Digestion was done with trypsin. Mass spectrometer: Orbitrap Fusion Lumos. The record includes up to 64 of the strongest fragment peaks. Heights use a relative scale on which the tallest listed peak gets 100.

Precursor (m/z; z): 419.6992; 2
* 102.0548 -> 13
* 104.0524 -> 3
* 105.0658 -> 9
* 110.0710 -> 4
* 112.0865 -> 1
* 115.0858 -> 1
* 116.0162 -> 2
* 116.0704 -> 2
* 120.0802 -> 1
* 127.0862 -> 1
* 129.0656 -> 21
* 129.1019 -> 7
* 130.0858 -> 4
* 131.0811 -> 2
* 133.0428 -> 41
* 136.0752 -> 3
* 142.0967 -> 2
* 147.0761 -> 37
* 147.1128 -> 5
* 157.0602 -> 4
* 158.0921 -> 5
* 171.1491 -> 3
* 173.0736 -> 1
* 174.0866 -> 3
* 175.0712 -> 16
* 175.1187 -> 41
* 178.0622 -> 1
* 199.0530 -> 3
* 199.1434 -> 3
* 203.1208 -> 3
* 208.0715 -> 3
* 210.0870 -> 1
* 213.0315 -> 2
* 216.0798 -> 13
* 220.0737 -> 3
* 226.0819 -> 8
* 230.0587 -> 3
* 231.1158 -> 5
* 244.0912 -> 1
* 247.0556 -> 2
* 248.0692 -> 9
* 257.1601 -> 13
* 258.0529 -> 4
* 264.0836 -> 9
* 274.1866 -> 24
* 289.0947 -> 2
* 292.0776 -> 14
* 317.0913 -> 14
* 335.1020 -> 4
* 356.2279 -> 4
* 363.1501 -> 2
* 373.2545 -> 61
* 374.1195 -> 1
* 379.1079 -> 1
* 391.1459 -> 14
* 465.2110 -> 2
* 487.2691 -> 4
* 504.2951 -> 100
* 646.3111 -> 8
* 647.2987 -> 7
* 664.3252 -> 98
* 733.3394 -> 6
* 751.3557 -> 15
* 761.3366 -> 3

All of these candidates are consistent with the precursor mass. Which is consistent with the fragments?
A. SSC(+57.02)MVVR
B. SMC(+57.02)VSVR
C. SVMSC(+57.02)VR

A, namely SSC(+57.02)MVVR.

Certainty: confident
Ions assigned: {"104.0524": "imm(M)", "112.0865": "imm(R-NH3)", "133.0428": "imm(C(cam))", "147.0761": "a2", "157.0602": "b2-H2O", "158.0921": "y1-NH3", "171.1491": "VV-CO internal", "175.0712": "b2", "175.1187": "y1", "199.1434": "VV internal", "203.1208": "MV-CO internal", "220.0737": "SC(+57.02)-CO internal", "230.0587": "SC(+57.02)-H2O internal", "231.1158": "MV internal", "248.0692": "SC(+57.02) internal", "257.1601": "y2-NH3", "264.0836": "C(+57.02)M-CO internal", "274.1866": "y2", "292.0776": "C(+57.02)M internal", "317.0913": "b3-H2O", "335.1020": "b3", "356.2279": "y3-NH3", "373.2545": "y3", "379.1079": "SC(+57.02)M internal", "391.1459": "C(+57.02)MV internal", "487.2691": "y4-NH3", "504.2951": "y4", "647.2987": "y5-NH3", "664.3252": "y5", "733.3394": "y6-H2O", "751.3557": "y6"}